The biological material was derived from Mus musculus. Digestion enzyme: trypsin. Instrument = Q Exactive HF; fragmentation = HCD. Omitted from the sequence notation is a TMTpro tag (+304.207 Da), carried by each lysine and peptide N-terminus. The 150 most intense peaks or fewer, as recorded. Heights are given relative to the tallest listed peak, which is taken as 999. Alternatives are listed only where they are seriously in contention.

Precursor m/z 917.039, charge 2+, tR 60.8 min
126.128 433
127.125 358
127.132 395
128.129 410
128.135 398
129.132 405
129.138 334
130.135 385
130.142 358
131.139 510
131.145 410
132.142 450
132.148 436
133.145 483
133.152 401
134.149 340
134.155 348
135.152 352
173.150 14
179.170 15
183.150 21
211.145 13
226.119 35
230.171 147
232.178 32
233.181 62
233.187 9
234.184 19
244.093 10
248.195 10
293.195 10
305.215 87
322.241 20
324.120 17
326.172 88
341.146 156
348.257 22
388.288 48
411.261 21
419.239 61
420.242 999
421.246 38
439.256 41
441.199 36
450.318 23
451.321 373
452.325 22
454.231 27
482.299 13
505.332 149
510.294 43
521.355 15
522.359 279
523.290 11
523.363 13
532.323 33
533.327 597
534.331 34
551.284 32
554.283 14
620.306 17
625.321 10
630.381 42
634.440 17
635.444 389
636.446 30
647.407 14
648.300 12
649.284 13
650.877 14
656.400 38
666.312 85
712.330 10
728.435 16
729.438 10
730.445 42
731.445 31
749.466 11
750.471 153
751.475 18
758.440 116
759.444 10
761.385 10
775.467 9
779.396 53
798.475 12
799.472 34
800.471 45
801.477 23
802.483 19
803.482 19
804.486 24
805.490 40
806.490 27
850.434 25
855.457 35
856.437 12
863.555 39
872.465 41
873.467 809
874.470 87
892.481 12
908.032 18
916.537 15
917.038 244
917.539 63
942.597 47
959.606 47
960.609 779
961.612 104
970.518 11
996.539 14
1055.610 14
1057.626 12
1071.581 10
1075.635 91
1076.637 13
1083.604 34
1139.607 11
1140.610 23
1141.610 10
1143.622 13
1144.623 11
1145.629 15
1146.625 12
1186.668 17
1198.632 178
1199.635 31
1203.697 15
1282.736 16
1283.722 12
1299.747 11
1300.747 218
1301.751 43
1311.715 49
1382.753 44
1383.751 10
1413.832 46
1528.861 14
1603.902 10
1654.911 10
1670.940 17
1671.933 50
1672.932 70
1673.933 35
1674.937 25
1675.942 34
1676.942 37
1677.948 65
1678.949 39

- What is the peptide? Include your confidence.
  DLPQDPLDLAK [almost certain, 99%]

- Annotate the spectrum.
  {"126.128": "reporter ion", "127.125": "reporter ion", "127.132": "reporter ion", "128.129": "reporter ion", "128.135": "reporter ion", "129.132": "reporter ion", "129.138": "reporter ion", "130.135": "reporter ion", "130.142": "reporter ion", "131.139": "reporter ion", "131.145": "reporter ion", "132.142": "reporter ion", "132.148": "reporter ion", "133.145": "reporter ion", "133.152": "reporter ion", "134.149": "reporter ion", "134.155": "reporter ion", "135.152": "reporter ion", "183.150": "LP-CO internal", "211.145": "LP internal", "226.119": "PQ internal", "244.093": "QD internal", "305.215": "tag ion", "326.172": "DPL internal", "341.146": "PQD internal", "420.242": "b1", "421.246": "b1 isotope", "439.256": "PLDL internal", "441.199": "DPLD internal", "451.321": "y1", "452.325": "y1 isotope", "454.231": "LPQD internal", "505.332": "a2", "510.294": "PLDLA internal", "522.359": "y2", "523.363": "y2 isotope", "533.327": "b2", "534.331": "b2 isotope", "551.284": "PQDPL internal", "630.381": "b3", "635.444": "y3", "636.446": "y3 isotope", "650.877": "y9^2+", "666.312": "PQDPLD internal", "730.445": "a4", "731.445": "a4 isotope", "750.471": "y4", "751.475": "y4 isotope", "758.440": "b4", "759.444": "b4 isotope", "855.457": "b5-H2O", "856.437": "b5-NH3", "863.555": "y5", "873.467": "b5", "874.470": "b5 isotope", "908.032": "parent-H2O^2+", "917.038": "parent^2+", "917.539": "parent^2+ isotope", "942.597": "y6-H2O", "960.609": "y6", "961.612": "y6 isotope", "970.518": "b6", "1055.610": "a7", "1057.626": "y7-H2O", "1075.635": "y7", "1076.637": "y7 isotope", "1083.604": "b7", "1186.668": "y8-NH3", "1198.632": "b8", "1199.635": "b8 isotope", "1203.697": "y8", "1282.736": "y9-H2O", "1283.722": "y9-NH3", "1300.747": "y9", "1301.751": "y9 isotope", "1311.715": "b9", "1382.753": "b10", "1383.751": "b10 isotope", "1413.832": "y10"}